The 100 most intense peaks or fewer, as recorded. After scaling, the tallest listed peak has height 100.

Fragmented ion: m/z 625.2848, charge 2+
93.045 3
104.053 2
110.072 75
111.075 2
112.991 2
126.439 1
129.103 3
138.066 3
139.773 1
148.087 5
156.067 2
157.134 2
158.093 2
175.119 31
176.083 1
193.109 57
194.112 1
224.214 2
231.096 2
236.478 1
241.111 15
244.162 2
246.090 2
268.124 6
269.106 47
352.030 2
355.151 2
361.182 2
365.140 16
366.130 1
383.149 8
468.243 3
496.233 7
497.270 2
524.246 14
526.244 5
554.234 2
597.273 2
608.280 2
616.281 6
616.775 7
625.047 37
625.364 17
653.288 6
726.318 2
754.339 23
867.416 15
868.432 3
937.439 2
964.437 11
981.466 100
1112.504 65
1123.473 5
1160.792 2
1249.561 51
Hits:
1. HMNLTEYADR: 99%
Mods: none
Chemical formula: C52H80N16O18S
Calculated monoisotopic mass: 1248.5557 Da
Mass error: -0.5 ppm
Intensity explained: 75%
Precursor neutral mass: 1248.555 Da
Stretches of unproven order: A8-D9
Fragment matches:
mz,ion
175.119,y1
361.182,y3
524.246,y4
653.288,y5
754.339,y6
867.416,y7
981.466,y8
1112.504,y9
269.106,b2
383.149,b3
496.233,b4
597.273,b5
726.318,b6
158.093,y1-NH3
964.437,y8-NH3
365.140,b3-H2O
366.130,b3-NH3
241.111,a2
355.151,a3
616.281,precursor-H2O++
616.775,precursor-NH3++
1249.561,precursor
231.096,int TE
246.090,int MN
104.053,immonium M
110.072,immonium H
111.075,immonium H iso1

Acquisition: Species sampled: Verticillium dahliae JR2. Sample details: strain: JR2; material: mycelium; medium: potato dextrose medium; time: 72 h growth; extract: GFP-Trap affinity pull-down. Digestion: trypsin. The data come from Q Exactive HF. The peak lists were processed by MaxQuant, which moves fragments of known charge to their 1+ m/z.